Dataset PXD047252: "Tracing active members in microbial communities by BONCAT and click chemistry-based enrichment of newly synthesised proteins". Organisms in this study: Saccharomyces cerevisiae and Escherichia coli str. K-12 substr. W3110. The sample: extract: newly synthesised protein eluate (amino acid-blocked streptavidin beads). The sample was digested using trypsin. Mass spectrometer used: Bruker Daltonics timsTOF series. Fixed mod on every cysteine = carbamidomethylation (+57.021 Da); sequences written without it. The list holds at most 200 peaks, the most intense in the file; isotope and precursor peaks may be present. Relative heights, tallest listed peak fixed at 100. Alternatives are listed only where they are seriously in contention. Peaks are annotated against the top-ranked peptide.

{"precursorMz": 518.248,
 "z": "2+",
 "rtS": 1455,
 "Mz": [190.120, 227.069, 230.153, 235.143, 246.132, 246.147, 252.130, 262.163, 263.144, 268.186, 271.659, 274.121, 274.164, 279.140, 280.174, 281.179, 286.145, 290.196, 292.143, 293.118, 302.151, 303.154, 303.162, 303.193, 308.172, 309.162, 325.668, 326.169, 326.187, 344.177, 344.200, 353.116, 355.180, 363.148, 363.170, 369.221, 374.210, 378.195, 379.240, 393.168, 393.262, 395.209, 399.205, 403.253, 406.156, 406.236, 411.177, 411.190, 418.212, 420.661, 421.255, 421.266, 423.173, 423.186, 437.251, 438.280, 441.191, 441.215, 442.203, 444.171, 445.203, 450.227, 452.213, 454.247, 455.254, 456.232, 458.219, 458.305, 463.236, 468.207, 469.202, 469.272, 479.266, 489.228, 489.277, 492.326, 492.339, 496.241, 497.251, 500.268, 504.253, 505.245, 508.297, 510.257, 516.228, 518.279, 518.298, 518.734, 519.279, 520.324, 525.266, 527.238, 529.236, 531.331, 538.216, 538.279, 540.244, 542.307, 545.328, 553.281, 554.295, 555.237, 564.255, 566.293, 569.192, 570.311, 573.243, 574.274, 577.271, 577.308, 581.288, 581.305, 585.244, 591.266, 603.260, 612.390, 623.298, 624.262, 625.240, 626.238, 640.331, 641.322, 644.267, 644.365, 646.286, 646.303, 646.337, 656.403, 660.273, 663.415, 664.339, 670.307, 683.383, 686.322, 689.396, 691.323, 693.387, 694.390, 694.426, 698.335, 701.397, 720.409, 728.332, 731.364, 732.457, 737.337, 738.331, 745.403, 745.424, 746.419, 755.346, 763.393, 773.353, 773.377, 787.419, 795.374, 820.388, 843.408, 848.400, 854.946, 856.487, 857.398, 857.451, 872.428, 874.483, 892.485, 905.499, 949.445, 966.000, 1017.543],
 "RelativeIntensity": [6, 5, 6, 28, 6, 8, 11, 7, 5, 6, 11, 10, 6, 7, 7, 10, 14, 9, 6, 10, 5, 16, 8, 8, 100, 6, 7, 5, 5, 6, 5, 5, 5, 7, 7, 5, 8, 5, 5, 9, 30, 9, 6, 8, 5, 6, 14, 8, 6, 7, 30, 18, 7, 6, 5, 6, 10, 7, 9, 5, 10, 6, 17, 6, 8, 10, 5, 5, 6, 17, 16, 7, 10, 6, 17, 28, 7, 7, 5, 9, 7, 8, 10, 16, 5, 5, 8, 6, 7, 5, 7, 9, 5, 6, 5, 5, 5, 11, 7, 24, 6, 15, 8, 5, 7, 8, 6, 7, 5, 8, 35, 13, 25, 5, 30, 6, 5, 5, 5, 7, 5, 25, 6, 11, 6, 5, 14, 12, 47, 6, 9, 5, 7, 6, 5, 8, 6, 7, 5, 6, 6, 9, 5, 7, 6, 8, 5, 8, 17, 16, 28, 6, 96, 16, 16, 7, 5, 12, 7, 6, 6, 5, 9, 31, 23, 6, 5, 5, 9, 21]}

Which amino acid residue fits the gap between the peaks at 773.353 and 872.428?
Subtraction gives 99.075, which matches the residue mass of valine (V) (99.068).

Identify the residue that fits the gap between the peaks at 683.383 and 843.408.
Between the peaks lies a gap of 160.025, matching cysteine (C) with carbamidomethylation, for which the residue mass is 160.031.

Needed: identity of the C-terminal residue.
The residue is serine (S).

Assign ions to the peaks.
y3 = 353.116, y5 = 603.260, y6 = 660.273, y7 = 773.353, y8 = 872.428, b5 = 570.311, b6 = 683.383, b7 = 843.408, y5-H2O = 585.244, y7-H2O = 755.346, a2 = 235.143, a5 = 542.307, internal IGH = 308.172, internal HLC = 411.177, internal IGHL = 421.255

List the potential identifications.
YVIGHLCSS
Est. probability: 0.99
Lower-ranked matches: none found